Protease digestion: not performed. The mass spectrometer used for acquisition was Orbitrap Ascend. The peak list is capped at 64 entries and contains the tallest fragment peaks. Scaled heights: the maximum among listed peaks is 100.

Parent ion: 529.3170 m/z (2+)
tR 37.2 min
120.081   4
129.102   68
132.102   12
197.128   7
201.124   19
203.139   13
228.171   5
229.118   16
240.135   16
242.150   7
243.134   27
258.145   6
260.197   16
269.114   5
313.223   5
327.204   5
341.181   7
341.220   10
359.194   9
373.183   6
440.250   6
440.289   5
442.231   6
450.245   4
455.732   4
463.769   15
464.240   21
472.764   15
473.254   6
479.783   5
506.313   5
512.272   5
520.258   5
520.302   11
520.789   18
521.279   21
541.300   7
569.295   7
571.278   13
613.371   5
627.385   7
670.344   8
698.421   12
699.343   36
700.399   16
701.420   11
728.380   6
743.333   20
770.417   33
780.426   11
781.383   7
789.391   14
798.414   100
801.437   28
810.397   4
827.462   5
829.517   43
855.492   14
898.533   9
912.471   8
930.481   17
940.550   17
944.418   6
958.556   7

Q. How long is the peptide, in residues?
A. It contains 9 residues.

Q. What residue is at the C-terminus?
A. L/I = leucine or isoleucine.

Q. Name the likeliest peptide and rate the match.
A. VEKKQLEAL
Certainty: confident, 99%

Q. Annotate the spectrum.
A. 132.102 y1; 201.124 a2; 203.139 y2; 229.118 b2; 442.231 QLEA internal; 463.769 b8²⁺; 479.783 y8²⁺; 613.371 b5; 701.420 y6; 829.517 y7; 855.492 b7; 940.550 y8-H2O; 958.556 y8

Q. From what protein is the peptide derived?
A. 1-phosphatidylinositol 4,5-bisphosphate phosphodiesterase beta-4 (PLCB4, Q15147), residues 469 to 477.

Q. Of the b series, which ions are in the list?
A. b2, b5, b7 and b8.